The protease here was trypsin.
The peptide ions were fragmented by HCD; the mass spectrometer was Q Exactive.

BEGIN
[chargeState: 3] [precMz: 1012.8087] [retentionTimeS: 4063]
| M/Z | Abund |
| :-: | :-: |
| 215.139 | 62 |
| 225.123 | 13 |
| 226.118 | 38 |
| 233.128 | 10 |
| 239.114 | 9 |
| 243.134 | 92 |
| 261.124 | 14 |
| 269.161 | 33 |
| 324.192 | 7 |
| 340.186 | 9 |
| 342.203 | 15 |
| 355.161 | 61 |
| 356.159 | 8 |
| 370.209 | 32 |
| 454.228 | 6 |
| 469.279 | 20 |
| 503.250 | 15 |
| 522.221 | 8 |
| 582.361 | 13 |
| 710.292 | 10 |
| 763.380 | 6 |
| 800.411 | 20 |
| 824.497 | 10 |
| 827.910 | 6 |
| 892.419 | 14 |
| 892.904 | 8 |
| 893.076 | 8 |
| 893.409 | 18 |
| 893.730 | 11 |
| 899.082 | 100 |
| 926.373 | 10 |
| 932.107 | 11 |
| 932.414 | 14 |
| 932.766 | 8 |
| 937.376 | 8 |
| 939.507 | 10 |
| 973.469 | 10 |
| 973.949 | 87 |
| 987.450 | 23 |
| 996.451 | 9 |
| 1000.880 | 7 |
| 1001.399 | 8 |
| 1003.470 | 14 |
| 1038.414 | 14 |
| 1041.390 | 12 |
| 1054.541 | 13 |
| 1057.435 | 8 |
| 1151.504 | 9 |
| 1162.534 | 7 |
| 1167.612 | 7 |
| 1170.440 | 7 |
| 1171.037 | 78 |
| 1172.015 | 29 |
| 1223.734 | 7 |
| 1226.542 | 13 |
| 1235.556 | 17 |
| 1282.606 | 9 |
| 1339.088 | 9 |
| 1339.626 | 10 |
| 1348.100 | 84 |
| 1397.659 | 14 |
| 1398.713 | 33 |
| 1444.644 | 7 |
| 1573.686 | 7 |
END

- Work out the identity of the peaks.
  y2 at 269.161; y3 at 370.209; y4 at 469.279; y5 at 582.361; y7 at 824.497; y8 at 939.507; y9 at 1054.541; y10 at 1167.612; y12 at 1397.659; y13²⁺ at 763.380; y14²⁺ at 827.910; y20²⁺ at 1171.037; y21²⁺ at 1235.556; y23²⁺ at 1348.100; b2 at 243.134; b3 at 342.203; y20-NH3²⁺ at 1162.534; y21-H2O²⁺ at 1226.542; y23-H2O²⁺ at 1339.088; b2-H2O at 225.123; b3-H2O at 324.192; b25-NH3²⁺ at 1444.644; a2 at 215.139; PQ internal at 226.118; TH internal at 239.114; PQE internal at 355.161; VPQE internal at 454.228

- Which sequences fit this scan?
  EIVPQEPEETDDEKDDIDDEIIVTHL (almost certain)

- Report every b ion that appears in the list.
  b2 and b3.